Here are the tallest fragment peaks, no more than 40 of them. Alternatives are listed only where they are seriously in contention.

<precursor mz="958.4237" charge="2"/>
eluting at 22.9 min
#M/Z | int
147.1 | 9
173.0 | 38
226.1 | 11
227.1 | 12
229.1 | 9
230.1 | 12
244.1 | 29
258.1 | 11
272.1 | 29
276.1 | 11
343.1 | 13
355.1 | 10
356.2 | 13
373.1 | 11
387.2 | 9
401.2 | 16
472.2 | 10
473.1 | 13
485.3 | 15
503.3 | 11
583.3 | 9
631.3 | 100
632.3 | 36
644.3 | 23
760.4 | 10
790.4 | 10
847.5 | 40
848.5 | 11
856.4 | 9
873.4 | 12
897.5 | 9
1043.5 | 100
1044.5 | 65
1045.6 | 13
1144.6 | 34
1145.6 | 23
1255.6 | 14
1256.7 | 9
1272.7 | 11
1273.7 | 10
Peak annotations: y1 at 147.1; y2 at 276.1; y5 at 631.3; y6 at 760.4; y7 at 847.5; y9 at 1043.5; y10 at 1144.6; y11 at 1272.7; b1 at 173.0; b2 at 272.1; b3 at 401.2; b5 at 644.3; b7 at 873.4; y3-H2O at 387.2; y11-NH3 at 1255.6; b7-NH3 at 856.4; a2 at 244.1; y5 isotope at 632.3; y7 isotope at 848.5; y9 isotope at 1044.5; y10 isotope at 1145.6; y11-NH3 isotope at 1256.7; y11 isotope at 1273.7
Top candidate: (carb)-EVENEQTPVSEPEEEK - probable
Bond coverage: 11 of 15 | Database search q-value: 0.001 | Source protein: Band 4.1-like protein 2 (Epb41l2, O70318) | Measured neutral mass: 1914.833 Da

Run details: The sample was taken from Mus musculus. Experimental condition: strain: C57BL/6J; material: sciatic nerve myelin fraction (pooled nerves); extract: myelin isolated by sucrose gradient ultracentrifugation. Digestion was done with trypsin. Note that the data were acquired on Orbitrap Fusion Lumos with HCD fragmentation. Fragment masses are of low resolution, good to about 0.5 m/z.